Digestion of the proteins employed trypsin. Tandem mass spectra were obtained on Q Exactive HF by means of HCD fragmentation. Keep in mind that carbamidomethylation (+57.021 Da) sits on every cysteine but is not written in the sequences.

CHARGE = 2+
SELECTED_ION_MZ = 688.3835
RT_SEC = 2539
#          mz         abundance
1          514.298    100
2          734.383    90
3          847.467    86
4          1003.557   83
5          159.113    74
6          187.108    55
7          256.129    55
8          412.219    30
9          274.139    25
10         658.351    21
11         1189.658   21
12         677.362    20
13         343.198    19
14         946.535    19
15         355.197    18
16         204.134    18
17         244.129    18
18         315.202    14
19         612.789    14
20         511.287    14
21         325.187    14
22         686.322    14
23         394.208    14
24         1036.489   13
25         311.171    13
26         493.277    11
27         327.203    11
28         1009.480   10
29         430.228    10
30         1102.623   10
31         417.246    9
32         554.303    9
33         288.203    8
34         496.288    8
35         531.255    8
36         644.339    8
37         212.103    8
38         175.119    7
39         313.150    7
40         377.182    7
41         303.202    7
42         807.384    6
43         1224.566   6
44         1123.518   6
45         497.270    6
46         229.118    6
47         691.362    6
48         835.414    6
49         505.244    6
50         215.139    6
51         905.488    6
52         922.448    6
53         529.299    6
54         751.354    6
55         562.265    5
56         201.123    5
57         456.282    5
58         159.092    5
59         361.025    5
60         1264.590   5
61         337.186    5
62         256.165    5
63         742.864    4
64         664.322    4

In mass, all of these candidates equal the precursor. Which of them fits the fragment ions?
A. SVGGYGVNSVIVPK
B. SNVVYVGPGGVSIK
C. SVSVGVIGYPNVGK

Candidate C: SVSVGVIGYPNVGK. The number of matched b and y ions is 3 for A, 0 for B and 15 for C.

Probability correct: 99%
Explained peaks:
m/z 514.30: y5
m/z 734.38: y7
m/z 847.47: y8
m/z 1003.56: y10
m/z 159.11: a2
m/z 187.11: b2
m/z 256.13: b3-H2O
m/z 412.22: b5-H2O
m/z 274.14: b3
m/z 1189.66: y12
m/z 677.36: y6
m/z 343.20: internal-VSVG
m/z 946.54: y9
m/z 355.20: b4-H2O
m/z 204.13: y2
m/z 244.13: internal-SVG
m/z 511.29: b6-H2O
m/z 311.17: internal-PNV
m/z 327.20: internal-GVIG
m/z 430.23: b5
m/z 1102.62: y11
m/z 417.25: y4
m/z 212.10: internal-PN
m/z 303.20: y3
m/z 497.27: y5-NH3
m/z 529.30: b6
m/z 256.17: internal-VGV
Likely co-fragmented peptide: APHINMSLDGVEIFTNSSGSHHELR (4+, m/z 687.83): y1 175.12, y2 288.20, y4 554.30, b6 664.32, y5 691.36, b7 751.35, y7 835.41, y8 922.45, y9 1009.48, b10 1036.49, y10 1123.52, y11 1224.57, b12 1264.59